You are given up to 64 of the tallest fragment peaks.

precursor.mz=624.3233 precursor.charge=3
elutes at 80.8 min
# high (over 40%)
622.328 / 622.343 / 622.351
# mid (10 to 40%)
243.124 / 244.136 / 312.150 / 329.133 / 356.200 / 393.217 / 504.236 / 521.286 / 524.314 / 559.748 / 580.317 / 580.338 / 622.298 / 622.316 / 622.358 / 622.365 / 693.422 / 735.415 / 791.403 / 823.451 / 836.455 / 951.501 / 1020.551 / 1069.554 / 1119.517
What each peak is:
b2: 244.136
y3: 393.217
y4: 521.286
b10-H2O 2+: 559.748
b6-H3PO4: 580.317
y5: 622.328
y6: 735.415
y7: 836.455
y8: 951.501
Best candidate: SRPS[Phospho]LGLEDTITQFAR, probability 55% / S[Phospho]RPSLGLEDTITQFAR, probability 35%
Localization is not certain.

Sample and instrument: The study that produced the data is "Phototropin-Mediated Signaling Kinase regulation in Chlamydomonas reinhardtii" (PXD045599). The sample material stems from Chlamydomonas reinhardtii. Cell lysis, methanol-chloroform precipitation, trypsin digestion, C18 cleanup, Fe-IMAC phosphopeptide enrichment, nanoUPLC C18 separation, TripleTOF 5600, label-free. The proteins underwent trypsin digestion. The data come from TripleTOF 5600.